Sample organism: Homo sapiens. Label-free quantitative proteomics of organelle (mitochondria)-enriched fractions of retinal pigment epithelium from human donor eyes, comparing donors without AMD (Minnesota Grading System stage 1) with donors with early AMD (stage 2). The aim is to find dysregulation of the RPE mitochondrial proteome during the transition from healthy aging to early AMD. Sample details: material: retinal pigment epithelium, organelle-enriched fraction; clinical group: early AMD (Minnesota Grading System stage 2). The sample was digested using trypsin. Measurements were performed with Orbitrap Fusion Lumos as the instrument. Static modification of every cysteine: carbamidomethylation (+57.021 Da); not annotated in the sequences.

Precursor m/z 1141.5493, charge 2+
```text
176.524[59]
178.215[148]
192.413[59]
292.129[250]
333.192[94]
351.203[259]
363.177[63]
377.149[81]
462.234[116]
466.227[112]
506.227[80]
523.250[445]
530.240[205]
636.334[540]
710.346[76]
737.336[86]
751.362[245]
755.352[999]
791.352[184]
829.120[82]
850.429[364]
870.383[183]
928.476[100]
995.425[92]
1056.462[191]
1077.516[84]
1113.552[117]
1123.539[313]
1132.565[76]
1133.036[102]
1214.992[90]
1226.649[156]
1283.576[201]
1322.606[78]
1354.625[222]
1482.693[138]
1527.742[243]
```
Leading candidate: KTVNDELQANIWDPQHMDK
P(correct): 99%
Next best: none
Modifications: none; Matched intensity: 45%; From protein: Protein EFR3 homolog B (EFR3B, Q9Y2G0); Protein's organism: Homo sapiens; Residues whose order the peaks leave open: T2-L7, P14-Q15, H16-K19
Interpreted peaks:
```text
176.524[59] [none]
178.215[148] [none]
192.413[59] [none]
292.129[250] [none]
333.192[94] [none]
351.203[259] [none]
363.177[63] [internal PQH]
377.149[81] [none]
462.234[116] [none]
466.227[112] [none]
506.227[80] [none]
523.250[445] [none]
530.240[205] [y4]
636.334[540] [none]
710.346[76] [none]
737.336[86] [y6-H2O]
751.362[245] [none]
755.352[999] [y6]
791.352[184] [none]
829.120[82] [none]
850.429[364] [none]
870.383[183] [y7]
928.476[100] [b8]
995.425[92] [none]
1056.462[191] [y8]
1077.516[84] [y18²⁺]
1113.552[117] [b10]
1123.539[313] [none]
1132.565[76] [none]
1133.036[102] [precursor-NH3²⁺]
1214.992[90] [none]
1226.649[156] [b11]
1283.576[201] [y10]
1322.606[78] [none]
1354.625[222] [y11]
1482.693[138] [y12]
1527.742[243] [b13]
```